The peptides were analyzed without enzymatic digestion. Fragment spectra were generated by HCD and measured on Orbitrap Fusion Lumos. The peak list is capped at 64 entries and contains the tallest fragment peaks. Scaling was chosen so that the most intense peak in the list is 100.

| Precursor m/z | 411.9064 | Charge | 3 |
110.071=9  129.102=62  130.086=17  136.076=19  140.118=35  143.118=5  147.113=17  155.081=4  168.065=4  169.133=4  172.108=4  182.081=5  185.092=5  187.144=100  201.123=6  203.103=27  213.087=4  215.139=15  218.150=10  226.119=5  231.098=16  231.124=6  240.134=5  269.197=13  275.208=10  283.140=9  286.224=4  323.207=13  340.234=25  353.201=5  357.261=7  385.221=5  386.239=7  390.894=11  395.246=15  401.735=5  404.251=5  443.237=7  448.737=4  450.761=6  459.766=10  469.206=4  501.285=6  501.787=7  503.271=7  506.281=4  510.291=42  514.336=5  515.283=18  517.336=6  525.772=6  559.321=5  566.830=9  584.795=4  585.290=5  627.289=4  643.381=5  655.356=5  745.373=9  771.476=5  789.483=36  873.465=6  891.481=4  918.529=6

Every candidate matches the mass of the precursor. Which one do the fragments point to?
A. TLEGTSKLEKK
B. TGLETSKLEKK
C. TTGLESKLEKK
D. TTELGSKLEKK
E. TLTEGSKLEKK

Answer: E, TLTEGSKLEKK.

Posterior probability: 99%
Peak assignments:
147.113 → y1 +K
275.208 → y2 +K
404.251 → y3 +E
517.336 → y4 +L
789.483 → y7 +GSK
395.246 → y7^2
918.529 → y8 +E
459.766 → y8^2
510.291 → y9^2 +T
566.830 → y10^2 +L
215.139 → b2 +TL
129.102 → y1-H2O
130.086 → y1-NH3
386.239 → y3-H2O
771.476 → y7-H2O
450.761 → y8-H2O^2
501.285 → y9-H2O^2
187.144 → a2
203.103 → int. TE-CO
213.087 → int. TE-H2O
231.098 → int. TE
501.787 → y9-H2O^2 isotope